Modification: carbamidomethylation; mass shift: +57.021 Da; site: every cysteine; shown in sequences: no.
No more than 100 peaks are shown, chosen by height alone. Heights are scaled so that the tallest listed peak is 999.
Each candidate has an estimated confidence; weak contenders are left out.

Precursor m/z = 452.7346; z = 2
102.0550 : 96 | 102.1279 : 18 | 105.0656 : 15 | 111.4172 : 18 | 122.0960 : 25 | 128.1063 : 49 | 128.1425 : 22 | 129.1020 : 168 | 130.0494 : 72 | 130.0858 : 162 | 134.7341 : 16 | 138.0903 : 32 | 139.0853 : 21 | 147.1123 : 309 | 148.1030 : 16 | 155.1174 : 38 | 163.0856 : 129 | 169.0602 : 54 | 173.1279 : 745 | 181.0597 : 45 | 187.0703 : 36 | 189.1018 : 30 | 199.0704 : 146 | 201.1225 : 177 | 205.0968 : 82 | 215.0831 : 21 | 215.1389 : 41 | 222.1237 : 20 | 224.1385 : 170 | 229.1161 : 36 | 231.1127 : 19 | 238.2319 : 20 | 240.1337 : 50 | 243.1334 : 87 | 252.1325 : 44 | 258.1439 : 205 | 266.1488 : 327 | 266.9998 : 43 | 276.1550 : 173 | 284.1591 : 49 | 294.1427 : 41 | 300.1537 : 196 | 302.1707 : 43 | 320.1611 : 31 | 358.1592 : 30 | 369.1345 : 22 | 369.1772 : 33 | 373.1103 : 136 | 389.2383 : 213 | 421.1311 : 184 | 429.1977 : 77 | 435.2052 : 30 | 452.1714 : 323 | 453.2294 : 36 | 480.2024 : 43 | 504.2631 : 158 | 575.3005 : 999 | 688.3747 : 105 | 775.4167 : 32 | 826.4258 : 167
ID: [+42.0106]-SSIADLEK (confidence 99%)
Modifications: acetylation on the N-terminus
Calculated monoisotopic mass: 903.4549 Da
Bonds covered: 6 of 7
Source protein: Translation elongation factor 1 subunit beta (DASC09_054280, A0AAV5QT53)
Residues: 2-9
Residues the ladder does not order: S2-I3
Matched peaks:
575.3005 → y5
173.1279 → int. SI-CO
147.1123 → y1
389.2383 → y3
258.1439 → y2-H2O
300.1537 → int. IAD
201.1225 → int. SI
276.1550 → y2
129.1020 → y1-H2O
130.0858 → y1-NH3
504.2631 → y4
199.0704 → b2-H2O
102.0550 → a1
243.1334 → int. LE
429.1977 → int. ADLE
130.0494 → b1
302.1707 → a3
215.1389 → int. LE-CO
229.1161 → int. DL
187.0703 → int. AD
775.4167 → y7
358.1592 → int. DLE

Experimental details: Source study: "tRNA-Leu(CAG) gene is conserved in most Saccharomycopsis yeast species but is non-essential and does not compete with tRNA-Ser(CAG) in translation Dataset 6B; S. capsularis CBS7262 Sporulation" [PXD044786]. Sample origin: Saccharomycopsis capsularis. Conditions of this sample: strain: CBS7262; material: cells; treatment: sporulation conditions; medium: YM agar; time: 24 days at 25°C. The digesting enzyme was trypsin. The data come from Q Exactive. Fragment peaks have been charge-reduced to 1+ wherever their charge could be determined.